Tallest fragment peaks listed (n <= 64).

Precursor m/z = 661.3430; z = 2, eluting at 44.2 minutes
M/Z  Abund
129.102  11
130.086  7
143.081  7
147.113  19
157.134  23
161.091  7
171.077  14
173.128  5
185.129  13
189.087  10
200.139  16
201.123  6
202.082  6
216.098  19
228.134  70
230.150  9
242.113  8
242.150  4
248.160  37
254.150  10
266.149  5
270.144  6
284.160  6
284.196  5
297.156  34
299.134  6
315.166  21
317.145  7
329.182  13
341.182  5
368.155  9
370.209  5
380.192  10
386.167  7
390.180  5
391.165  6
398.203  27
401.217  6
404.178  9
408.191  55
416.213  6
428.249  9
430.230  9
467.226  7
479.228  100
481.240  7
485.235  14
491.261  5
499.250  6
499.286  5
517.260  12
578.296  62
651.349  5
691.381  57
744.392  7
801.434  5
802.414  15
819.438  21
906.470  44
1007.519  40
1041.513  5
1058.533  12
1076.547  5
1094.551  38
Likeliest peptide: (+43.01)-ALSTSQLVAC(+57.02)TK
Assignment confidence: near certain, 99%
Modified residues: carbamylation on the N-terminus and carbamidomethylation on C10; Chemical formula: C54H96N16O20S; Theoretical neutral mass: 1320.6708 Da; Error: +0.5 ppm; Matched intensity: 82%; From protein: Talin-1 (TLN1, Q9Y490); Location: 710-721; Protein's organism: Homo sapiens; Observed mass: 1320.671 Da; Order taken from the database: A1-L2
Peak labels: 129.102 is y1-H2O; 130.086 is y1-NH3; 147.113 is y1; 161.091 is int. ST-CO; 171.077 is int. ST-H2O; 173.128 is int. LS-CO; 189.087 is int. ST; 200.139 is a2; 201.123 is int. LS; 216.098 is int. SQ; 228.134 is b2; 230.150 is y2-H2O; 242.150 is int. QL; 248.160 is y2; 284.196 is int. LVA; 297.156 is b3-H2O; 299.134 is int. TSQ-H2O; 315.166 is b3; 317.145 is int. TSQ; 329.182 is int. SQL; 390.180 is y3-H2O; 391.165 is y3-NH3; 398.203 is b4-H2O; 401.217 is y7-H2O 2+; 404.178 is int. STSQ; 408.191 is y3; 416.213 is b4; 428.249 is int. SQLV; 430.230 is int. TSQL; 479.228 is y4; 485.235 is b5-H2O; 578.296 is y5; 691.381 is y6; 744.392 is b7; 801.434 is y7-H2O; 802.414 is y7-NH3; 819.438 is y7; 906.470 is y8; 1007.519 is y9; 1076.547 is y10-H2O; 1094.551 is y10

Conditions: Species: Homo sapiens. The sample: clinical group: histologically normal; time: adult; material: monocytes; extract: basic reversed-phase peptide fractionation; method: basic reversed-phase fractionation, LTQ Orbitrap Elite; fraction: 11. Tandem mass spectra were obtained by HCD.